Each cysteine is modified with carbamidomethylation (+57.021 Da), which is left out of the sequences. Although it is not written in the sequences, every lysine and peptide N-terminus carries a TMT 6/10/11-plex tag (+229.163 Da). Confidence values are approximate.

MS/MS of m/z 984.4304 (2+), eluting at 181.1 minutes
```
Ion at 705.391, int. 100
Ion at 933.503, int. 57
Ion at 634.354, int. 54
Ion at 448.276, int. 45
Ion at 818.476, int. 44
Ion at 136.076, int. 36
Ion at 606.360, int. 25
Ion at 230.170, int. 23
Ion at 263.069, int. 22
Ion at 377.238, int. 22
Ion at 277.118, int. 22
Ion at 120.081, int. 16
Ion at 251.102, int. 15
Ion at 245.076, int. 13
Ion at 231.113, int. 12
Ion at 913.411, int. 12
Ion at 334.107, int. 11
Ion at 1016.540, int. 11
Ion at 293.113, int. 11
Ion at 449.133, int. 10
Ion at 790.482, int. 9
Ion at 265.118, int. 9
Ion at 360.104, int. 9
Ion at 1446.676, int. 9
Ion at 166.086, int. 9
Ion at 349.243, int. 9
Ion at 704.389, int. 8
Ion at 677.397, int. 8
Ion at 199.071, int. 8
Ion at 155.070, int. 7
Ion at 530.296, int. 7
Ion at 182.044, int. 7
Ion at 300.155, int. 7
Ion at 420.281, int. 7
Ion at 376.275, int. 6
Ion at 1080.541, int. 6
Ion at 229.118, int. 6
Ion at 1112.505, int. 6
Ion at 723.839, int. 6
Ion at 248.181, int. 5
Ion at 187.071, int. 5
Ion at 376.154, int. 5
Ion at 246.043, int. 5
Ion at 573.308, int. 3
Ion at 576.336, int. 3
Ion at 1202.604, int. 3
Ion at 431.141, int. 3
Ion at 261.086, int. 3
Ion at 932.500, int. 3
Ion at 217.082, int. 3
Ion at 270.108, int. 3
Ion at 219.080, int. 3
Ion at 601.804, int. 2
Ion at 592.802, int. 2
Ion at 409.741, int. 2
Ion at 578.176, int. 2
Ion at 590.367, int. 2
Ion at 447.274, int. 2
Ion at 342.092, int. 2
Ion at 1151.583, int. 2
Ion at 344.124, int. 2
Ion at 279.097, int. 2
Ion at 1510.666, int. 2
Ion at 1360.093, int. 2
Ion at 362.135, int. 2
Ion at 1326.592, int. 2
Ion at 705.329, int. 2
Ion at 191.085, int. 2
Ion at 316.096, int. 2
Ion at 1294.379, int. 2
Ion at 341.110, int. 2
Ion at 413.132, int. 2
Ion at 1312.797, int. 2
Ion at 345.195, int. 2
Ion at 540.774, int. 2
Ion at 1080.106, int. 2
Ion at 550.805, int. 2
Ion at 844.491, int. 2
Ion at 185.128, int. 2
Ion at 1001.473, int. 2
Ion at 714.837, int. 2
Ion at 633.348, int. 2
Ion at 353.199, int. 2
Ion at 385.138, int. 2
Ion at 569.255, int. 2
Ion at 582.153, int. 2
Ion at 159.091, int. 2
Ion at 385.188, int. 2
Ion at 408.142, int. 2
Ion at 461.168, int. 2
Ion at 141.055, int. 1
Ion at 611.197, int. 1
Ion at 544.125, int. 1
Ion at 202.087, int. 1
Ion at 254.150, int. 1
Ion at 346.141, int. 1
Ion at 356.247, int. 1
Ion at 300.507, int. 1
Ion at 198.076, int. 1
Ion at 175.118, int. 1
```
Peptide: FAWAIDM[Oxidation]ADEDYEF (confident, 99%)
Mods: oxidation on M7
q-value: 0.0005
Protein match: DNA topoisomerase 1 (TOP1, P11387)
Residues: 752-765
Order not fixed by the main ion series: D9-D11, Y12-E13
Fragment annotation:
166.09	y1 +F
377.24	b1 +F
448.28	b2 +A
634.35	b3 +W
705.39	b4 +A
818.48	b5 +I
933.50	b6 +D
1080.54	b7 +M[Oxidation]
1151.58	b8 +A
1510.67	b11 +DED
277.12	y2-H2O
1016.54	b7-CH4SO
1202.60	b9-CH4SO
1446.68	b11-CH4SO
349.24	a1
420.28	a2
606.36	a3
677.40	a4
790.48	a5
185.13	int(AI)
187.07	int(AD)
191.09	int(M[Oxidation]A-CO)
217.08	int(DE-CO)
219.08	int(M[Oxidation]A)
229.12	int(ID)
245.08	int(DE)
251.10	int(DY-CO)
263.07	int(DM[Oxidation])
265.12	int(YE-CO)
279.10	int(DY)
293.11	int(YE)
300.16	int(AID)
334.11	int(DM[Oxidation]A)
342.09	int(DED-H2O)
360.10	int(DED)
376.15	int(IDM[Oxidation])
408.14	int(EDY)
431.14	int(ADED)
449.13	int(DM[Oxidation]AD)
120.08	immonium F
136.08	immonium Y
159.09	immonium W
230.17	whole tag

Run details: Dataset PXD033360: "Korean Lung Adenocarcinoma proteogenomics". The biological material was derived from Homo sapiens. The sample: material: lung tissue; clinical group: never-smoker lung adenocarcinoma without EGFR or ALK alteration; extract: tryptic peptides, high-pH reversed-phase fraction, global proteome; fraction: 13. enzyme=trypsin. The instrument in this experiment was Q Exactive; ions were fragmented by HCD.